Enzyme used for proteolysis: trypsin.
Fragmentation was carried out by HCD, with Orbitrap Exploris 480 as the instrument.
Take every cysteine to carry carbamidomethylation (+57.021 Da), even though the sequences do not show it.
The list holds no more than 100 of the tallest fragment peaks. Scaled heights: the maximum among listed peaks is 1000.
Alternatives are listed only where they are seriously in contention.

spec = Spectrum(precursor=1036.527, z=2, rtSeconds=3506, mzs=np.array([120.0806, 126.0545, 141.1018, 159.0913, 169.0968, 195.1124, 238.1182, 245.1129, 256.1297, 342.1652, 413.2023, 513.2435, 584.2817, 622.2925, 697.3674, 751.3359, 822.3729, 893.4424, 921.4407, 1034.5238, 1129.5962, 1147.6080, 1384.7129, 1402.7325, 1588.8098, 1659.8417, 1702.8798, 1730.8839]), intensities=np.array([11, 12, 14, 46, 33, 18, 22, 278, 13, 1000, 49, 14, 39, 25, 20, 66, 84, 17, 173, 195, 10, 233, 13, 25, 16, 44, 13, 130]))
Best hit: AVDAQHEAVILPSAWAAPPE
Confidence: 99%
Alternatives: nothing close
PTMs: none
Calculated monoisotopic mass: 2071.0375 Da
Intensity explained: 98%
Cleavages seen: 11 of 19
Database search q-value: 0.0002
Specificity: one end was not made by the enzyme
Fragment matches: 141.10 (internal AP-28), 159.09 (W immonium), 169.10 (internal AP), 195.11 (internal PP), 238.12 (internal PSA-18), 245.11 (y2), 256.13 (internal PSA), 342.17 (y3), 413.20 (y4), 513.24 (internal PSAWA), 584.28 (internal PSAWAA), 622.29 (b6), 751.34 (b7), 822.37 (b8), 893.44 (a9), 921.44 (b9), 1034.52 (b10), 1129.60 (b11-18), 1147.61 (b11), 1384.71 (b14-18), 1402.73 (b14), 1588.81 (b15), 1659.84 (b16), 1702.88 (a17), 1730.88 (b17)